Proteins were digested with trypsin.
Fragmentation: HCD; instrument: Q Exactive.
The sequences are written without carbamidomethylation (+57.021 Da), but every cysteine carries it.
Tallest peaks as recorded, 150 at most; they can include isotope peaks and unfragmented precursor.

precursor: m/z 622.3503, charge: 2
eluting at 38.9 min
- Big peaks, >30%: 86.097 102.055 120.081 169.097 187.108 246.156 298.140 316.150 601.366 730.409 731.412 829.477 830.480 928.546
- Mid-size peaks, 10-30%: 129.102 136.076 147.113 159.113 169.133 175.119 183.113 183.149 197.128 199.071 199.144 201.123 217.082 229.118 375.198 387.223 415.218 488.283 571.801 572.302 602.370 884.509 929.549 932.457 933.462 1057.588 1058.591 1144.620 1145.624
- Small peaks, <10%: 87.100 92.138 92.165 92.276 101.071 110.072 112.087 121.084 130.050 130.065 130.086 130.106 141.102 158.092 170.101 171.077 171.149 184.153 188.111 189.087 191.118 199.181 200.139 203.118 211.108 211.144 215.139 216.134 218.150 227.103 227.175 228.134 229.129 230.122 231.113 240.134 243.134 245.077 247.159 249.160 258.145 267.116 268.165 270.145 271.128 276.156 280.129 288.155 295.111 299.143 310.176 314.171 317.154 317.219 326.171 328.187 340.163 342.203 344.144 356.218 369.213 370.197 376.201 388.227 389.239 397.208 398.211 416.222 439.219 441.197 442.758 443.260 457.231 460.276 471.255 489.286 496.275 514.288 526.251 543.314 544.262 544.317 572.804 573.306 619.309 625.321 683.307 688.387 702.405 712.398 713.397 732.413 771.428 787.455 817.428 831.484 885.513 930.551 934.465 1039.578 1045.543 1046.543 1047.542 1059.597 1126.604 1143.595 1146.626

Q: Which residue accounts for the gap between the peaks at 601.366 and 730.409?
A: The observed gap, 129.043, agrees with the residue mass of glutamate (E), 129.043.

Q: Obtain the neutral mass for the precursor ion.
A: Result 1242.686 Da; calc: (m/z − 1.00728) × 2.

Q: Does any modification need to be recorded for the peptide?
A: Modifications to report: none.

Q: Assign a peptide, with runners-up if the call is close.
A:
  VSEVVEIIEAR - 99%

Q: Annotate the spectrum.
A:
- 175.12: y1
- 246.16: y2
- 375.20: y3
- 488.28: y4
- 601.37: y5
- 730.41: y6
- 829.48: y7
- 928.55: y8
- 1057.59: y9
- 1144.62: y10
- 187.11: b2
- 316.15: b3
- 415.22: b4
- 514.29: b5
- 158.09: y1-NH3
- 229.13: y2-NH3
- 471.26: y4-NH3
- 712.40: y6-H2O
- 1039.58: y9-H2O
- 1126.60: y10-H2O
- 169.10: b2-H2O
- 298.14: b3-H2O
- 397.21: b4-H2O
- 496.28: b5-H2O
- 625.32: b6-H2O
- 159.11: a2
- 288.16: a3
- 387.22: a4
- 171.15: int. VV-CO
- 189.09: int. SE-CO
- 199.07: int. SE-H2O
- 199.14: int. VV
- 199.18: int. II-CO
- 201.12: int. EV-CO
- 211.11: int. EV-H2O
- 215.14: int. EI-CO
- 217.08: int. SE
- 227.18: int. II
- 229.12: int. EV
- 243.13: int. EI
- 310.18: int. EVV-H2O
- 314.17: int. IEA
- 328.19: int. EVV
- 342.20: int. VEI
- 356.22: int. EII
- 457.23: int. EVVE
- 86.10: immonium L/I
- 102.06: immonium E
- 112.09: immonium R-NH3
- 87.10: immonium L/I isotope
- 170.10: b2-H2O isotope
- 188.11: b2 isotope
- 230.12: int. EV isotope
- 247.16: y2 isotope
- 299.14: b3-H2O isotope
- 317.15: b3 isotope
- 376.20: y3 isotope
- 388.23: a4 isotope
- 398.21: b4-H2O isotope
- 416.22: b4 isotope
- 489.29: y4 isotope
- 602.37: y5 isotope
- 713.40: y6-H2O isotope
- 731.41: y6 isotope
- 732.41: y6 2nd isotope
- 830.48: y7 isotope
- 831.48: y7 2nd isotope
- 929.55: y8 isotope
- 930.55: y8 2nd isotope
- 1058.59: y9 isotope
- 1059.60: y9 2nd isotope
- 1145.62: y10 isotope
- 1146.63: y10 2nd isotope